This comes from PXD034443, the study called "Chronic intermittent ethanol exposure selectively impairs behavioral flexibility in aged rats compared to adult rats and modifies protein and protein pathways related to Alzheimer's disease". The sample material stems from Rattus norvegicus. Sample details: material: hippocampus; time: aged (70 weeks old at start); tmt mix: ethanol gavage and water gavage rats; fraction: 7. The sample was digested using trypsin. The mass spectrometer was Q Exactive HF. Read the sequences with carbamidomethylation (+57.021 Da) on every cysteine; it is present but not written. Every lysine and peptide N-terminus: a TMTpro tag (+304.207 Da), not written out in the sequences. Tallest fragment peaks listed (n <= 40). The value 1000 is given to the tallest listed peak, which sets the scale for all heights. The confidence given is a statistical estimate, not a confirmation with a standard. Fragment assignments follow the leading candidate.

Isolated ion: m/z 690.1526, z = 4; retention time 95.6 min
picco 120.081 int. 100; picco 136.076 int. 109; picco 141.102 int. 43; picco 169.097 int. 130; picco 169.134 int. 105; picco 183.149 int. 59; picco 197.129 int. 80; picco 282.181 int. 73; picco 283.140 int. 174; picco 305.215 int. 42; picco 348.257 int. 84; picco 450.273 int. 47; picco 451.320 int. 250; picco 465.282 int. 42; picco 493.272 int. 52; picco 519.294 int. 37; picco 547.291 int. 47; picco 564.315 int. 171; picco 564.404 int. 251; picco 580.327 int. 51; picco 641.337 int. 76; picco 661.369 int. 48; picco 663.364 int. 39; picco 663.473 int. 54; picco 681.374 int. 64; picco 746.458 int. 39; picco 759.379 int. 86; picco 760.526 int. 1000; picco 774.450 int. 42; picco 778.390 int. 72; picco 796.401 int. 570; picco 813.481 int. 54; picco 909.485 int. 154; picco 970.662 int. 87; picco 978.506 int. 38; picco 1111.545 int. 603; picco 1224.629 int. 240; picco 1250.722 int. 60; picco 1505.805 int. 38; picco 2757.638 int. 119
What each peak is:
451.320  y1 +K
564.404  y2 +I
663.473  y3 +V
760.526  y4 +P
970.662  y6 +PI
580.327  b3 +TSS
681.374  b4 +T
796.401  b5 +D
909.485  b6 +L
1111.545  b8 +SD
1224.629  b9 +I
1505.805  b12 +PAL
663.364  b4-H2O
778.390  b5-H2O
978.506  b7-H2O
141.102  int. PA-CO
169.097  int. PA
169.134  int. PV-CO
197.129  int. PV
282.181  int. IPA
283.140  int. PAN
450.273  int. PALPA
564.315  int. PALPAN
305.215  intact tag
What it could be:
1) TSSTDLSDIPALPANPIPVIK [secure, 99%]
Molecular formula: C112[13C]14H211N25[15N]4O38
Intensity explained: 81%
Cleavages seen: 12 of 20
Source protein: Poly(A) polymerase (Papola, A0A8I6A6U9)
Neutral mass: 2756.581 Da
Order not shown by the fragments: T1-S3, S7-D8, P10-L12, P13-N15, P16-I17